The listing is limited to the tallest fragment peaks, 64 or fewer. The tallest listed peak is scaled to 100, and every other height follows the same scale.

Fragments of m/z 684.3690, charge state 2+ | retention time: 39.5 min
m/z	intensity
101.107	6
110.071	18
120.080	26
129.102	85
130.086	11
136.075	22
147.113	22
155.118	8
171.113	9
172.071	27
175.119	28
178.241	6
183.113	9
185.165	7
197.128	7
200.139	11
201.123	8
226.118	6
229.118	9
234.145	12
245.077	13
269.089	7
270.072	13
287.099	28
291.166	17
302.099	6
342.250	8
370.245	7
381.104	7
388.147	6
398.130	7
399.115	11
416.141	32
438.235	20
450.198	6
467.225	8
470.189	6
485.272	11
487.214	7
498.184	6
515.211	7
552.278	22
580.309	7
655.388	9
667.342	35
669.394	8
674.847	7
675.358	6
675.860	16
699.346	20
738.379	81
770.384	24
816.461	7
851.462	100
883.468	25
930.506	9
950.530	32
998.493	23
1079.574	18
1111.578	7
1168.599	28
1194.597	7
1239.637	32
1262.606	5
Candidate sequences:
#1 KAGLDLAFNFGSK - very high, 99%
PTMs: none
Formula: C63H98N16O18
Monoisotopic mass: 1366.7245 Da
Share of listed intensity explained: 43%
Observed mass: 1366.723 Da
Specificity: one end was not made by the enzyme
Order not fixed by the main ion series: none
Fragment annotation:
129.102 → y1-H2O
1239.637 → y12
1168.599 → y11
120.080 → immonium F
883.468 → y8
770.384 → y7
998.493 → y9
552.278 → y5
147.113 → y1
438.235 → y4
699.346 → y6
291.166 → y3
675.860 → parent-NH3(2+)
234.145 → y2
200.139 → b2
130.086 → y1-NH3
485.272 → b5
183.113 → b2-NH3
930.506 → b9
669.394 → b7
342.250 → a4
370.245 → b4
1111.578 → y10
816.461 → b8
101.107 → a1
675.358 → parent-H2O(2+)

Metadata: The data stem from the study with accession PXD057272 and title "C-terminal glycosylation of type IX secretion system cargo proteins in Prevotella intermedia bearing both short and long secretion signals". Organism of origin: Prevotella intermedia ATCC 25611 = DSM 20706. Proteins were subjected to digestion with trypsin. Measured on Orbitrap Fusion Lumos.